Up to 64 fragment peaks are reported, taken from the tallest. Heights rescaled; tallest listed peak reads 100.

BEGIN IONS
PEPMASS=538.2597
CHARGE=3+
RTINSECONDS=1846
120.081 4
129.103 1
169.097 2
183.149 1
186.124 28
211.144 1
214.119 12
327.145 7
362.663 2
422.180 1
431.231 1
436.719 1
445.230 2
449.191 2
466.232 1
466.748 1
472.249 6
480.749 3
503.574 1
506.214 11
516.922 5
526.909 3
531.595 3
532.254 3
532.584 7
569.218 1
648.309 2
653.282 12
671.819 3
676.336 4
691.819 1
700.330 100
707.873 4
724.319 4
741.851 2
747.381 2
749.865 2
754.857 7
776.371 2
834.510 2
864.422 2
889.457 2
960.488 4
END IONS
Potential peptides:
1. NVGGRYELAFGNC(cam)R (0.99)
Mods: carbamidomethylation on C13; Molecular formula: C68H105N23O21S; Calculated mass: 1611.7576 Da; Mass error: -0.2 ppm; Intensity explained: 80%; Bonds covered: 8 of 13; Neutral mass: 1611.757 Da
Peak labels: 120.081: immonium F, 186.124: a2, 214.119: b2, 327.145: y5++, 362.663: y6++, 436.719: b8-NH3++, 445.230: b8++, 449.191: y3, 480.749: b9++, 506.214: y4, 532.254: precursor-H2O+++, 532.584: precursor-NH3+++, 653.282: y5, 671.819: y11++, 691.819: y12-NH3++, 700.330: y12++, 724.319: y6, 749.865: y13++, 776.371: b7, 889.457: b8, 960.488: b9

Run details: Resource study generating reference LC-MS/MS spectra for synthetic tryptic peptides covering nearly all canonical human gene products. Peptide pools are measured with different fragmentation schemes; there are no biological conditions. Sample conditions: run type: standard. How were the ions fragmented? By HCD. Origin: chemical peptide synthesis.